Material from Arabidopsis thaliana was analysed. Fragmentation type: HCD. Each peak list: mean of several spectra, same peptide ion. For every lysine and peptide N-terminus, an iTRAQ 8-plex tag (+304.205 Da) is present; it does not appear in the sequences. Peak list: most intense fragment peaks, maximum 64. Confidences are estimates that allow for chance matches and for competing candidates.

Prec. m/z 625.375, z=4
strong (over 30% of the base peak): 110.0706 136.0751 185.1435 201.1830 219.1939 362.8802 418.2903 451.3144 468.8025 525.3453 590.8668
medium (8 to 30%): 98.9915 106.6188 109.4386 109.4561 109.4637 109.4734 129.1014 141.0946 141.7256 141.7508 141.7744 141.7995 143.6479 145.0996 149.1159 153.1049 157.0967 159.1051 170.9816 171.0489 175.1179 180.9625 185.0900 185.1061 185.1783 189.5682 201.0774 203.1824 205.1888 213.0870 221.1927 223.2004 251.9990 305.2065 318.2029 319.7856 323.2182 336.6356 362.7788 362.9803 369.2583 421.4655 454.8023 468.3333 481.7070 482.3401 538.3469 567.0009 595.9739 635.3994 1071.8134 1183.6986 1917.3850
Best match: KQAIMAIGVDDIPSK, 0.99
Chemical formula: C90[13C]21H192N27[15N]3O31S
Monoisotopic mass: 2497.4706 Da
Intensity explained: 20%
Protein match: D-3-phosphoglycerate dehydrogenase 1, chloroplastic (PGDH1, O49485)
Organism: Arabidopsis thaliana
Peak assignments: 305.21 (whole tag) | 318.20 (y3++) | 369.26 (b1++) | 451.31 (y1) | 468.80 (b3++) | 525.35 (b4++) | 538.35 (y2) | 590.87 (b5++) | 635.40 (y3)